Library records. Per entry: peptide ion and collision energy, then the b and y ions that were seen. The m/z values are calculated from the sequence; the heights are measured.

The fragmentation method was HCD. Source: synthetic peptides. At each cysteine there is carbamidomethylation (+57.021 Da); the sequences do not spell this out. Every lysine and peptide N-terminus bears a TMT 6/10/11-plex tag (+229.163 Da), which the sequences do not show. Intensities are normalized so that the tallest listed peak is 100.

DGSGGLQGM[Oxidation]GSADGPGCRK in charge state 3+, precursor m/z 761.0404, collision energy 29
{345.20, 6} b1, {376.28, 2} y1, {452.26, 100} y6^2+, {603.29, 4} b5,
{617.31, 2} y10^2+, {716.38, 6} b6, {844.44, 6} b7, {901.46, 2} b8,
{903.50, 6} y6, {968.96, 4} y18^2+, {1378.61, 14} b13

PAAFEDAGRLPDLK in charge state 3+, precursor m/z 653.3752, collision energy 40
{327.22, 2} b1, {351.22, 10} y4^2+, {376.28, 40} y1, {398.26, 32} b2,
{407.77, 1} y5^2+, {469.30, 40} b3, {485.82, 2} y6^2+, {489.36, 100} y2,
{514.33, 4} y7^2+, {549.85, 93} y8^2+, {572.80, 27} b9^2+, {604.39, 18} y3,
{607.36, 10} y9^2+, {616.37, 26} b4, {629.34, 2} b10^2+, {671.88, 2} y10^2+,
{701.44, 79} y4, {735.38, 32} b12^2+, {745.41, 25} b5, {780.93, 9} y12^2+,
{791.92, 2} b13^2+, {814.52, 21} y5, {816.45, 7} y13^2+, {860.44, 72} b6,
{931.47, 11} b7, {988.49, 11} b8, {1027.65, 2} y7, {1098.68, 6} y8,
{1213.71, 3} y9, {1342.75, 3} y10, {1489.82, 4} y11, {1560.86, 2} y12,
{1631.90, 3} y13

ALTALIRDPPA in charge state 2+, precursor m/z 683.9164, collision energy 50
{187.11, 100} y2, {284.16, 53} y3, {301.21, 73} b1, {414.29, 41} b2,
{484.83, 6} b7^2+, {515.34, 62} b3, {542.34, 15} b8^2+, {555.29, 2} y5,
{586.38, 95} b4, {699.46, 38} b5, {781.46, 1} y7, {812.54, 8} b6,
{852.49, 1} y8, {1066.63, 2} y10

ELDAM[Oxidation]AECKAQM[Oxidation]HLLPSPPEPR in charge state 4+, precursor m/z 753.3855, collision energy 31
{175.12, 2} y1, {272.17, 25} y2, {298.16, 6} y5^2+, {390.21, 5} y7^2+,
{446.75, 1} y8^2+, {498.27, 1} y4, {571.82, 2} y10^2+, {587.32, 5} b3,
{595.32, 7} y5, {658.36, 3} b4, {669.32, 28} b13^3+, {682.35, 5} y6,
{707.02, 35} b14^3+, {709.37, 1} y12^2+, {736.05, 4} y17^3+, {744.71, 35} b15^3+,
{744.89, 2} y13^2+, {761.89, 3} b9^2+, {779.40, 100} y7, {785.06, 1} y18^3+,
{797.40, 4} b10^2+, {805.40, 2} b5, {806.07, 2} b17^3+, {861.43, 7} b11^2+,
{876.43, 1} b6, {892.49, 34} y8, {913.79, 7} b20^3+, {934.95, 9} b12^2+,
{1003.48, 5} b13^2+, {1005.57, 7} y9, {1060.02, 2} b14^2+, {1116.56, 4} b15^2+,
{1142.63, 2} y10

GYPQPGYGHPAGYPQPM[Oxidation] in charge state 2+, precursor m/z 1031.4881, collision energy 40
{166.05, 21} y1, {263.11, 100} y2, {287.19, 26} b1, {450.26, 50} b2,
{488.22, 4} y4, {547.31, 6} b3, {593.80, 11} b9^2+, {642.32, 3} b10^2+,
{675.37, 51} b4, {677.84, 3} b11^2+, {706.35, 4} b12^2+, {829.44, 9} b6,
{992.50, 10} b7, {1049.53, 16} b8, {1186.58, 5} b9